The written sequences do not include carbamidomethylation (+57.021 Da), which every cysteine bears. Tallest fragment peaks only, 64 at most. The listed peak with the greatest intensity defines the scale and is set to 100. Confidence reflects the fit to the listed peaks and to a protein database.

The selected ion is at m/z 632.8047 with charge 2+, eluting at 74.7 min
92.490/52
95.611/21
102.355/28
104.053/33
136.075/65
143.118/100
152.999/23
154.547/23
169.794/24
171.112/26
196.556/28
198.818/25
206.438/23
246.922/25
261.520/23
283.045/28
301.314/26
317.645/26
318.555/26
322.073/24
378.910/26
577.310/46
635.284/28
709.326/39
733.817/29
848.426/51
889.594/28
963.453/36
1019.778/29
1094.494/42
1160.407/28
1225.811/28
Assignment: AVMDGDVITGMR (0.90)
Modifications: none; Calculated monoisotopic mass: 1263.5951 Da; Matched intensity: 32%; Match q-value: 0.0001; Protein match: Ketimine reductase mu-crystallin (CRYM, A0A671WTW6); Residues: 106-117
Matched peaks: 143.12 a2, 848.43 y8, 577.31 y5, 1094.49 y10, 963.45 y9, 104.05 Imm-M, 171.11 b2

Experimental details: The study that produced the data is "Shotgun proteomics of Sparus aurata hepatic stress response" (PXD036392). The sample material stems from Sparus aurata. Conditions of this sample: material: liver; trial: overcrowding; time: 54 days. Digestion: trypsin. Mass spectrometer: Q Exactive.